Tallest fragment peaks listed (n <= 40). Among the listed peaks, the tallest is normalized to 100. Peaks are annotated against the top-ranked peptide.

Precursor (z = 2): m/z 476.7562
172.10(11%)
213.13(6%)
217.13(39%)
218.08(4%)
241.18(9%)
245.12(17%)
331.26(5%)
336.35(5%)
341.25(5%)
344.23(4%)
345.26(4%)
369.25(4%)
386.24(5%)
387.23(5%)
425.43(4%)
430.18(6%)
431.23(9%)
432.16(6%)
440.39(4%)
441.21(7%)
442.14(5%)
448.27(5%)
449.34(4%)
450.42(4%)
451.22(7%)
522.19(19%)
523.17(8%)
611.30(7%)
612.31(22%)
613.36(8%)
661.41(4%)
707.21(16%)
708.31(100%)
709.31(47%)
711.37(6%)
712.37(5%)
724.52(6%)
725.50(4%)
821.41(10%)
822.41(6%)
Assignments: y(4) at 522.19 | y(5) +W at 708.31 | y(6) +I at 821.41 | b(2) +MI at 245.12 | b(3) +W at 431.23 | a(2) at 217.13 | y(4) M+1 at 523.17 | y(5) M+1 at 709.31 | y(6) M+1 at 822.41
Peptide candidates:
1. MIWWANK(+4.03), 0.95
PTMs: a SILAC label on K7 | Theoretical neutral mass: 951.4939 Da | Explained intensity: 56% | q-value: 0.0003 | Protein match: Stalled ribosome sensor GCN1 (GCN1, Q92616) | Residues whose order the peaks leave open: W4-K7

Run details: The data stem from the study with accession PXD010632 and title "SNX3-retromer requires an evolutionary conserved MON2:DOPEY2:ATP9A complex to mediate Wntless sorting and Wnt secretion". Sample species: Homo sapiens. Sample conditions: strain: RPE-1; material: cell lysate; extract: GFP nanotrap immunoprecipitation; silac channels: GFP (light), GFP-SNX3 (medium), GFP-SNX12 (heavy). Digested with trypsin. MS instrument: LTQ Orbitrap Velos | fragmentation: CID. Fragments were measured at unit resolution, so match them within 0.5 m/z.